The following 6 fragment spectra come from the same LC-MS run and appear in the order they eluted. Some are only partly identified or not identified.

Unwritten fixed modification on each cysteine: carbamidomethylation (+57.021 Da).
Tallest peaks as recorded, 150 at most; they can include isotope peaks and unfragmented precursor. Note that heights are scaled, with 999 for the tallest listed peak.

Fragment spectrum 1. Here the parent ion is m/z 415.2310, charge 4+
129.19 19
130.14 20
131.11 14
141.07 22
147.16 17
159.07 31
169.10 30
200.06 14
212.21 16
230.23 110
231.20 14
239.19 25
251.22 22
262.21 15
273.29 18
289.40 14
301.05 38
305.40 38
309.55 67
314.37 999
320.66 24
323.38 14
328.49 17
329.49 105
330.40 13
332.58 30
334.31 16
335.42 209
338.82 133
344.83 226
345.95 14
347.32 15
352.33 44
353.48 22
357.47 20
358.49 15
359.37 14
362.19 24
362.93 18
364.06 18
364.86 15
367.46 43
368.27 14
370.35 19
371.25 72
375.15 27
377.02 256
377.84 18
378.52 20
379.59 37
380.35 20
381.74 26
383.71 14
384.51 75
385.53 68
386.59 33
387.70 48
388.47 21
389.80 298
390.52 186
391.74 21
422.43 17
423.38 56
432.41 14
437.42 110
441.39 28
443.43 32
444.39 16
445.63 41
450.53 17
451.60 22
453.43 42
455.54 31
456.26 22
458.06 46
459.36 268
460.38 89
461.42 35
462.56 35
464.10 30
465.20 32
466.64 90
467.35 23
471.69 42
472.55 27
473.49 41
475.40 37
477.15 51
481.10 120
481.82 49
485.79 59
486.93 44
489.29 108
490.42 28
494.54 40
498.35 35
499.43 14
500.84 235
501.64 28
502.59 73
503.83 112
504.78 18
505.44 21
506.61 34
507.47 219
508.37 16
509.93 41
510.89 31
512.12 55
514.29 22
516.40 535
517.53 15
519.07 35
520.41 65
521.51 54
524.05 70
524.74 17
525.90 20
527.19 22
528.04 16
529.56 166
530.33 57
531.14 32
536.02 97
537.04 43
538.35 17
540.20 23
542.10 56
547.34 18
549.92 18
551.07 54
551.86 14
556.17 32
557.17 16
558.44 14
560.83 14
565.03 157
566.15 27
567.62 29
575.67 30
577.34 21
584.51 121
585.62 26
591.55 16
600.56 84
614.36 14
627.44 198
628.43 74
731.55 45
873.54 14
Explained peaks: y3 +SQK = 362.19, y4 +P = 459.36, y6 +PA = 627.44, y6++ = 314.37, y15+++ = 500.84, b2 +AS = 159.07, b3 +A = 230.23, b10++ = 466.64, b11++ +V = 516.40, b11+++ = 344.83, b12++ +P = 565.03, b12+++ = 377.02, b13++ +A = 600.56, b11-H2O++ or a6 = 507.47, y4 M+1 = 460.38, y6 M+1 = 628.43
Possible sequences:
#1 ASAAPHKAPTVPAPSQK [99%]

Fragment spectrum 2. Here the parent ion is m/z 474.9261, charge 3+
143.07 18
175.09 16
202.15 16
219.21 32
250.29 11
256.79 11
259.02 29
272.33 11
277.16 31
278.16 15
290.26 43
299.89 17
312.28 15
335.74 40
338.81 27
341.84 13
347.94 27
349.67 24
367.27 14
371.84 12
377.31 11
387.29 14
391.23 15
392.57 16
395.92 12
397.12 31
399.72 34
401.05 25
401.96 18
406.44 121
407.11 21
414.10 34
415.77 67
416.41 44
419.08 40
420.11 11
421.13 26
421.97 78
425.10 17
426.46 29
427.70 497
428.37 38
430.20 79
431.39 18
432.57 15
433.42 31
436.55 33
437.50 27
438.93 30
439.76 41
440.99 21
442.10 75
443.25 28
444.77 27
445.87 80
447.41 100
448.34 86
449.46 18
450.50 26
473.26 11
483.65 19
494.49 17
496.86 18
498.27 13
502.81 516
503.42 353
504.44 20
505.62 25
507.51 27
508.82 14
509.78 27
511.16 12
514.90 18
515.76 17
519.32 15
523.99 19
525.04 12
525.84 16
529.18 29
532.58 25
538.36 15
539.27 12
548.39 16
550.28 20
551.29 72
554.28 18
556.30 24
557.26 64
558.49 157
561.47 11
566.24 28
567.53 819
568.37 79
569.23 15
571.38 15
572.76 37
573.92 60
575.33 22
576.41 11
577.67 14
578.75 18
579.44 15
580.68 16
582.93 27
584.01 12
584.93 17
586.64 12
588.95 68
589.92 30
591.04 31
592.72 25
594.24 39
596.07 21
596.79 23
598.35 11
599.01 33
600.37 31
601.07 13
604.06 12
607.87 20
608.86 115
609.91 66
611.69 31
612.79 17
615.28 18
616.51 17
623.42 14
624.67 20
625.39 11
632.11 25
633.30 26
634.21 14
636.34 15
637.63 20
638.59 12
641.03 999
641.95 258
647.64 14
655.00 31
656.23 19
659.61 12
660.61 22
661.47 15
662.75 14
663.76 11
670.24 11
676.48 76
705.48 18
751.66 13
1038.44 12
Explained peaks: y8++ = 502.81, y9++ +E = 567.53, y10++ +M[Oxidation] = 641.03, y10+++ = 427.70, b3 +AAM[Oxidation] = 290.26, b4 +E = 419.08, y9-H2O++ = 558.49, b4 M+1 = 420.11
Possible sequences:
#1 AAM[Oxidation]EPNVIHIRR [99%]

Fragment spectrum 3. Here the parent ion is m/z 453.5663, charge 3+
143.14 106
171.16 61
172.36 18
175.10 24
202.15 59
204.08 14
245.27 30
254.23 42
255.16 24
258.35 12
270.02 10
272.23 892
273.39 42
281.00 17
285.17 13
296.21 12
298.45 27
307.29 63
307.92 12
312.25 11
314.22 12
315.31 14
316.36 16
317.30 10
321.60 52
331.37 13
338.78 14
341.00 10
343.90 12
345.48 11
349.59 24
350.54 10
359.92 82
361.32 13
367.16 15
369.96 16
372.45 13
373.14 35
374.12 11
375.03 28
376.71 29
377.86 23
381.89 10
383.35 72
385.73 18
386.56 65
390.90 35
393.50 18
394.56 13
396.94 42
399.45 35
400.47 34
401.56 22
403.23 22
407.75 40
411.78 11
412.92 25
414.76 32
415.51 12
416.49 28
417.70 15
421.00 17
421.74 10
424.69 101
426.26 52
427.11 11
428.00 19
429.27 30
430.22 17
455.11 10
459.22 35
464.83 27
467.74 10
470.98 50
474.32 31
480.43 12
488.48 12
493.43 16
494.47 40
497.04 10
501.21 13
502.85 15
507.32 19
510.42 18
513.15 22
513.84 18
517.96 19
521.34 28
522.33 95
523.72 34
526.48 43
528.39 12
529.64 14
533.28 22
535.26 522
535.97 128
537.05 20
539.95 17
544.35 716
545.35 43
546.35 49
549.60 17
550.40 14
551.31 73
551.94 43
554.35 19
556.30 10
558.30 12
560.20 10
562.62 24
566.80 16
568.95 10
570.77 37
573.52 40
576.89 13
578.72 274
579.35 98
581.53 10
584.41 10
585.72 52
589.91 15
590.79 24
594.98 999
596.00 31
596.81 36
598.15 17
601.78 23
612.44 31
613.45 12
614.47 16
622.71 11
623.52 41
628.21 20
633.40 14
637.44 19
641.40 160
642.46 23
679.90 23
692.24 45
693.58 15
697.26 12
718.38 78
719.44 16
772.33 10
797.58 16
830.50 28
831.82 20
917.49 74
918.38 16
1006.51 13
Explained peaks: y1 +R = 175.10, y2 +P = 272.23, y4 +SD = 474.32, y6 +PM[Oxidation] = 718.38, y6++ = 359.92, y10++ = 594.98, b2 +GL = 171.16, b6 = 641.40, b10++ = 544.35, b10-H2O++ = 535.26, a2 = 143.14, b6 M+1 = 642.46, y6 M+1 = 719.44
Possible sequences:
#1 GLSNRIPM[Oxidation]SDPR [99%]

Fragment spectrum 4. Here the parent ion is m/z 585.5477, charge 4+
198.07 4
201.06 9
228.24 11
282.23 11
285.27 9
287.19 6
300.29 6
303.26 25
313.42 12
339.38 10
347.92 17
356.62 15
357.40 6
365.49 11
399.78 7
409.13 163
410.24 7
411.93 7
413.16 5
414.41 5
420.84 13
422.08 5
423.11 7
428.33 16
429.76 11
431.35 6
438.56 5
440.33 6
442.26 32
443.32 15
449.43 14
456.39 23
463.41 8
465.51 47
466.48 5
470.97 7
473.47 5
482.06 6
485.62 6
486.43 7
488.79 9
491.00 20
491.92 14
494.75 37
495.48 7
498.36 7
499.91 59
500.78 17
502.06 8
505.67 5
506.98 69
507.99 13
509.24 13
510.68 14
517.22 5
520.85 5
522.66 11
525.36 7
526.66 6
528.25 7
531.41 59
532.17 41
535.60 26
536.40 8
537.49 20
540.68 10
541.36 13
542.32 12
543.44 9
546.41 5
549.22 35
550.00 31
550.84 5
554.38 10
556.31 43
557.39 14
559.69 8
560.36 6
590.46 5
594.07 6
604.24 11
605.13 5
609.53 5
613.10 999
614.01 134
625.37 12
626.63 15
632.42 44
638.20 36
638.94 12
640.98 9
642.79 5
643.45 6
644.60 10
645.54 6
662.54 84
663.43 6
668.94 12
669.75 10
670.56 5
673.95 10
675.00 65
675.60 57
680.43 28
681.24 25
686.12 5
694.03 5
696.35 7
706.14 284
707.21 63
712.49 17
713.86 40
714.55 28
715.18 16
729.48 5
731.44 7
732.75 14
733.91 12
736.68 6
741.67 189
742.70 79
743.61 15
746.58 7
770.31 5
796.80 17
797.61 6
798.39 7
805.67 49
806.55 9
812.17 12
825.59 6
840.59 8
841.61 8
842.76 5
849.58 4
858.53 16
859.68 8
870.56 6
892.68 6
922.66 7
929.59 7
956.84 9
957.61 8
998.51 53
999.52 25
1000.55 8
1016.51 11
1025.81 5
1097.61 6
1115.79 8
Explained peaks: y2 +QR = 303.26, y5 +LSE = 632.42, y8++ +SHR = 506.98, y10++ +PD = 613.10, y10+++ = 409.13, y11++ +V = 662.54, y12++ +S = 706.14, y13++ +A = 741.67, y13+++ = 494.75, y14++ +Q = 805.67, y17+++ +QSS = 638.20, y19+++ +VQ = 713.86, b5 = 556.31, b10-H2O = 998.51, b10-H2O++ = 499.91, b5 M+1 = 557.39
Possible sequences:
#1 LSVQQSSQASVPDSHRLSEQR [99%]

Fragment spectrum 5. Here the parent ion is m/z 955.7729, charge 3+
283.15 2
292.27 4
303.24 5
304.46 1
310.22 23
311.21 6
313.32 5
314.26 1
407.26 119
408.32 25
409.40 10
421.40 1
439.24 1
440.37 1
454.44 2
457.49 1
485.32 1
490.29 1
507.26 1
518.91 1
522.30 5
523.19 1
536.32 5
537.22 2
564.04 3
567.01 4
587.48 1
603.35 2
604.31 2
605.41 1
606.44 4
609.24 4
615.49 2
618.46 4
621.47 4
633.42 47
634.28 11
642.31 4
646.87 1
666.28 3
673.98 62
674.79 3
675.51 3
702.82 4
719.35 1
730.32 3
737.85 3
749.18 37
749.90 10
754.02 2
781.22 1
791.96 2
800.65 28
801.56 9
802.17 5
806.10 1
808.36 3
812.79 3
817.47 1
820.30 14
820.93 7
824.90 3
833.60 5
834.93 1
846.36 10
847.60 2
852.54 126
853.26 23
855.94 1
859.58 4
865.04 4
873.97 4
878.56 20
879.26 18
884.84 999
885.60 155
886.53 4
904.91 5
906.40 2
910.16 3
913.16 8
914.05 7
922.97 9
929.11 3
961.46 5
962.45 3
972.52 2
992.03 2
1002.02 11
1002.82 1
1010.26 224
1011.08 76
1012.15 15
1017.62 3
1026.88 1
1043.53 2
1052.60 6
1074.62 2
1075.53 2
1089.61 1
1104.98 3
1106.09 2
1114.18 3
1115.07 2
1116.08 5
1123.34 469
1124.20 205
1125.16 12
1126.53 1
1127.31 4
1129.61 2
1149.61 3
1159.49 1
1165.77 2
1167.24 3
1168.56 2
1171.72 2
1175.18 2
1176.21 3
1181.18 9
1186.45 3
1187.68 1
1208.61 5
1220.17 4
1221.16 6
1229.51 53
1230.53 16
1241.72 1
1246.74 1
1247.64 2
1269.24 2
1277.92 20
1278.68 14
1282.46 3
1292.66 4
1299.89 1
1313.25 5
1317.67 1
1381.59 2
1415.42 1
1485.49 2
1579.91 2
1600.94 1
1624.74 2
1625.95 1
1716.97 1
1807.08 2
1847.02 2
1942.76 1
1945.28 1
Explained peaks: y14++ = 800.65, y18++ = 1010.26, y20++ +PE = 1123.34, y20+++ = 749.18, y22++ +PD = 1229.51, y23+++ +P = 852.54, y24+++ +P = 884.84, y24-H2O+++ = 878.56
Possible sequences:
#1 [Acetyl]-GDPPPDPEPPPQPSSSHRDSQVSEQR [60%]

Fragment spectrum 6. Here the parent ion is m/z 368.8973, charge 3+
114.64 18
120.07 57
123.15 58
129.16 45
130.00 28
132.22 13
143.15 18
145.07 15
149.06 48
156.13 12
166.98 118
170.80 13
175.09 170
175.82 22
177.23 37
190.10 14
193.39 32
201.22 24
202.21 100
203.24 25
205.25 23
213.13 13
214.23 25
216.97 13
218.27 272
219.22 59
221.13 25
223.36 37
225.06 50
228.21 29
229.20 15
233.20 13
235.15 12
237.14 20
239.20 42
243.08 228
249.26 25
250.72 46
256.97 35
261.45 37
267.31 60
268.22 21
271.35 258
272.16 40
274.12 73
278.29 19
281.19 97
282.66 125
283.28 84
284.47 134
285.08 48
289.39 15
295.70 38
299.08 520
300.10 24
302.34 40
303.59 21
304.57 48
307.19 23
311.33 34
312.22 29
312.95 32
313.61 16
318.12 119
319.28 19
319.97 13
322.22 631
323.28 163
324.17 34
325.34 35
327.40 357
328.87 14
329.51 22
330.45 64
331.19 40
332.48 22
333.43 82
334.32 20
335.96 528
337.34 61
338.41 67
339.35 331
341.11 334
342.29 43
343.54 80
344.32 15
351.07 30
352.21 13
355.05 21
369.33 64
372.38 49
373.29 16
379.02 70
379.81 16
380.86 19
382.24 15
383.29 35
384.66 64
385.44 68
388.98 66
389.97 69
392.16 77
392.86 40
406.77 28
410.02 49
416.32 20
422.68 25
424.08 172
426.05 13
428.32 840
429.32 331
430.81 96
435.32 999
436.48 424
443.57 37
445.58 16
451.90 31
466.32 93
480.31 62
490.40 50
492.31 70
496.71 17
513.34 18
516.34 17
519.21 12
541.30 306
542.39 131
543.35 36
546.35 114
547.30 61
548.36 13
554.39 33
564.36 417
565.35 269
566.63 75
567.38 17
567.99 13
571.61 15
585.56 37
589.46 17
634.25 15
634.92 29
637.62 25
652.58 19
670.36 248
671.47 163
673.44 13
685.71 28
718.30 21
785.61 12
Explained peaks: y1 +R = 175.09, y2 +F = 322.22, y3 +L = 435.32, y3++ = 218.27, y4 +E = 564.36, y4++ = 282.66, y5++ +L = 339.35, b2 +KV = 228.21, b4 +TV = 428.32, b5 +L = 541.30, b5++ = 271.35, b6 +E = 670.36, b6++ = 335.96, y4-H2O = 546.35, Imm-F = 120.07, b4 M+1 = 429.32, b5 M+1 = 542.39
Possible sequences:
#1 KVTVLELFR [99%]

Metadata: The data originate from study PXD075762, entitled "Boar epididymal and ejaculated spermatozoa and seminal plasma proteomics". Sample from Sus scrofa domesticus. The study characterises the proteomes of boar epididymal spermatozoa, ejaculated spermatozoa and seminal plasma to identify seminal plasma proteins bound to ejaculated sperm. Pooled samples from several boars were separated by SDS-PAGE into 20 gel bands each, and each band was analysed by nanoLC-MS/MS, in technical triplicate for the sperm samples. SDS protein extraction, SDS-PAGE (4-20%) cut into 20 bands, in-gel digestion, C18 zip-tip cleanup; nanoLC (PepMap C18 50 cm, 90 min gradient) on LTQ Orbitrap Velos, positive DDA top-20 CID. Recorded for this sample: strain: Pietrain; material: ejaculated spermatozoa; health: mature fertile; fraction: gel band 3; extract: SDS extraction, SDS-PAGE in-gel tryptic digest. Proteins were digested with trypsin. MS/MS on LTQ Orbitrap Velos, fragmentation by CID. Fragment masses are of low resolution, good to about 0.5 m/z.